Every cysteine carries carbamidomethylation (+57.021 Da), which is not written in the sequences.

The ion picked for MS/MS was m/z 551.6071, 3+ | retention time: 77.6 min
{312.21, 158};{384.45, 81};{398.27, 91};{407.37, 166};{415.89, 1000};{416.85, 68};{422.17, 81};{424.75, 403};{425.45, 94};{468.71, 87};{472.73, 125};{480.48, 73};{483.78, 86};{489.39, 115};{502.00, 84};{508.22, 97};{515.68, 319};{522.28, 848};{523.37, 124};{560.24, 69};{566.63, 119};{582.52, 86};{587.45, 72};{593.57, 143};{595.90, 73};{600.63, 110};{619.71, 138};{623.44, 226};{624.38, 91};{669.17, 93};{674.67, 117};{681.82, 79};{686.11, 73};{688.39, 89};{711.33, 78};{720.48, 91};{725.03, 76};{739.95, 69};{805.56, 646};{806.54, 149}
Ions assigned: 425.45 = y3 | 522.28 = y4 | 623.44 = y5 | 424.75 = y7^2 | 480.48 = y13^3 | 593.57 = b6 | 805.56 = b8 | 515.68 = b10^2 | 566.63 = b11^2 | 739.95 = b14^2 | 407.37 = y3-H2O | 415.89 = y7-H2O^2 | 523.37 = y4 M+1 | 624.38 = y5 M+1 | 806.54 = b8 M+1
Call: DVAHLGPDPQTPYSR
Reliability: high
Modified residues: none | Molecular formula: C72H109N21O24 | Theoretical neutral mass: 1651.7954 Da | Error: +2.4 ppm | Backbone bonds with an ion: 7 of 14 | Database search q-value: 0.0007 | From protein: Dihydropyrimidinase-related protein 2 (DPYSL2, A0A3Q1MFI5) | Observed mass: 1651.799 Da | Order not shown by the fragments: D1-V2, A3-G6, P7-D8, P9-Q10, Y13-S14

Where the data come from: Taxonomy: Bos taurus. Experimental condition: material: brain cortex; health: healthy; treatment: adult (7-12 years). Proteins were proteolysed with trypsin. The mass spectrometer used was LTQ Orbitrap, with CID as the fragmentation method. Fragment masses are of low resolution, good to about 0.5 m/z.